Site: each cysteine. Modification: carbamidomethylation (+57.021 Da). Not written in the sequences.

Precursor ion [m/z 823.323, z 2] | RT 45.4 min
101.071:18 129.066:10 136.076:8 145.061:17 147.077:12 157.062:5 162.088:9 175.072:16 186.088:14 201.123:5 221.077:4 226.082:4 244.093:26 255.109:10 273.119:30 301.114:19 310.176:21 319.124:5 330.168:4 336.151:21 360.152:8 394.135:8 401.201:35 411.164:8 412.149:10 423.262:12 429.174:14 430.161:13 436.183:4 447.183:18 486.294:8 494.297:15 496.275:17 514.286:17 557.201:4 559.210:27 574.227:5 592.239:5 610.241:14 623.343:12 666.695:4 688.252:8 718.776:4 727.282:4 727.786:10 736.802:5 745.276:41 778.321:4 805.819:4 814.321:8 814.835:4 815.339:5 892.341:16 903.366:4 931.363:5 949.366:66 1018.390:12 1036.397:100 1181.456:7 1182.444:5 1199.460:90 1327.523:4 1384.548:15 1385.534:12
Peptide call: SSSGQYSGFGQ[+0.9840]HGSGSD
Match probability: 0.99
PTMs: deamidation on Q11
Formula: C66H92N20O30
Matched intensity: 73%
Bonds covered: 11 of 16
Source protein: Filaggrin-2 (FLG2, Q5D862)
Position in protein: 1030-1046
Organism: Homo sapiens
Observed mass: 1644.631 Da
Order not fixed by the main ion series: H12-G15, S16-D17
Explained peaks:
immonium Q: 101.071
immonium Y: 136.076
int SG: 145.061
a2: 147.077
b2-H2O: 157.062
b2: 175.072
int GQ: 186.088
y2: 221.077
b3-H2O: 244.093
int SGQ-H2O: 255.109
int SGQ: 273.119
b4-H2O: 301.114
b4: 319.124
int SSGQ: 360.152
int Q[+0.9840]HGS: 411.164
b5-H2O: 429.174
b5-NH3: 430.161
int SGQY: 436.183
b5: 447.183
y6: 559.210
b6-H2O: 592.239
b6: 610.241
y7: 688.252
y15-H2O++: 727.282
y15-NH3++: 727.786
y8: 745.276
parent-H2O++: 814.321
y9: 892.341
y10-H2O: 931.363
y10: 949.366
y11-H2O: 1018.390
y11: 1036.397
y12-H2O: 1181.456
y12-NH3: 1182.444
y12: 1199.460
y13: 1327.523
y14: 1384.548

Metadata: The sample was obtained from Homo sapiens. Spectra were acquired by HCD fragmentation.